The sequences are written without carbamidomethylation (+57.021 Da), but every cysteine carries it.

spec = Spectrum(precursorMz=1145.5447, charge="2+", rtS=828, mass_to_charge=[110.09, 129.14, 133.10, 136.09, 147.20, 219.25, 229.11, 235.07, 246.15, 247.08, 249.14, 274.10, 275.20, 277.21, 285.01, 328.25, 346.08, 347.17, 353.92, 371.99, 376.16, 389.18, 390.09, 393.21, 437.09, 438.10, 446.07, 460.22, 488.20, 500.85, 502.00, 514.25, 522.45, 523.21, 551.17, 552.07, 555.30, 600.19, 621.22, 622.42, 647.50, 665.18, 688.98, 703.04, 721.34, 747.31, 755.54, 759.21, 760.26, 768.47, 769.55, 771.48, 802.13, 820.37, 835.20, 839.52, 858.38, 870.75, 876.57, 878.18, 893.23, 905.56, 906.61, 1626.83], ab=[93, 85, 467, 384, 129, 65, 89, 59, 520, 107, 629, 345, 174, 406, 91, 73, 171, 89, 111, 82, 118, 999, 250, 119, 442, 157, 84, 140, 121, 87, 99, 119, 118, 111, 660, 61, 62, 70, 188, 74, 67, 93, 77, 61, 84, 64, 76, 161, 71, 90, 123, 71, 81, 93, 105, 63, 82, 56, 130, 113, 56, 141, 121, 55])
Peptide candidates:
* YICLDVANGYSEHFVEFVK (prob. 0.99)
Calculated monoisotopic mass: 2289.0776 Da
Precursor mass error: -1.2 ppm
Bond coverage: 12 of 18
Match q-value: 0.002
Precursor neutral mass: 2289.075 Da
Order not fixed by the main ion series: Y1-I2, V6-A7, N8-E12
Fragment ions: y1 at 147.20, y2 at 246.15, y3 at 393.21, y4 at 522.45, y5 at 621.22, y6 at 768.47, y7 at 905.56, y15^2+ at 870.75, b2 at 277.21, b3 at 437.09, b5 at 665.18, b7 at 835.20, y1-H2O at 129.14, y2-NH3 at 229.11, y3-NH3 at 376.16, b5-H2O at 647.50, b6-NH3 at 747.31, a2 at 249.14, imm. H at 110.09, b3 isotope at 438.10

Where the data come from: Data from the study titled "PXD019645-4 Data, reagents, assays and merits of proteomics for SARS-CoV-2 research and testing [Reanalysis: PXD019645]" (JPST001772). The proteins had been digested by trypsin. Analysis was carried out on Orbitrap Fusion Lumos. Fragment tolerance: 0.5 m/z.